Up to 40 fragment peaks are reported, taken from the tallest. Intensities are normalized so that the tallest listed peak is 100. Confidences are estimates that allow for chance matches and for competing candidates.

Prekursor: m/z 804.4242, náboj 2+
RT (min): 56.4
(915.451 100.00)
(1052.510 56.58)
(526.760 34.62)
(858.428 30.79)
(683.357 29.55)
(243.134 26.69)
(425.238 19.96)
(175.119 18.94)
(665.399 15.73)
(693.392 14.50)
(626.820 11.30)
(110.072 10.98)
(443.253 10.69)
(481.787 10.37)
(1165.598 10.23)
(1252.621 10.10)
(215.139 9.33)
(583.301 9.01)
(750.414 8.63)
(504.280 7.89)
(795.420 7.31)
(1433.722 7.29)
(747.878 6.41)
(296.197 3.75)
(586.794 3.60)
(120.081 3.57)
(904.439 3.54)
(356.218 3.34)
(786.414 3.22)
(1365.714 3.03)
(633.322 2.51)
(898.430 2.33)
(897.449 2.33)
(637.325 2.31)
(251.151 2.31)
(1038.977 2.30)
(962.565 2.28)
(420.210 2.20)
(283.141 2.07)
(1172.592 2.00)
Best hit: LELSLHGPQETLDR (prob. 0.99)
PTMs: none
Theoretical neutral mass: 1606.8315 Da
Precursor error: +1.5 ppm
Matched intensity: 92%
Bonds covered: 10 of 13
Protein: Malonyl-CoA-acyl carrier protein transacylase, mitochondrial (MCAT, Q8IVS2)
Position in protein: 103-116
Organism: Homo sapiens
Precursor neutral mass: 1606.834 Da
Ion assignments:
| m/z | ion |
|---|---|
| 175.119 | y1 |
| 504.280 | y4 |
| 633.322 | y5 |
| 858.428 | y7 |
| 915.451 | y8 |
| 1052.510 | y9 |
| 526.760 | y9++ |
| 1165.598 | y10 |
| 583.301 | y10++ |
| 1252.621 | y11 |
| 626.820 | y11++ |
| 1365.714 | y12 |
| 683.357 | y12++ |
| 747.878 | y13++ |
| 243.134 | b2 |
| 356.218 | b3 |
| 443.253 | b4 |
| 693.392 | b6 |
| 750.414 | b7 |
| 1433.722 | b13 |
| 897.449 | y8-H2O |
| 898.430 | y8-NH3 |
| 425.238 | b4-H2O |
| 215.139 | a2 |
| 665.399 | a6 |
| 795.420 | prec-H2O++ |
| 251.151 | int(LH) |
| 283.141 | int(GPQ) |
| 110.072 | imm(H) |

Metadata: The sample material stems from Homo sapiens. Tandem mass spectra were obtained by HCD.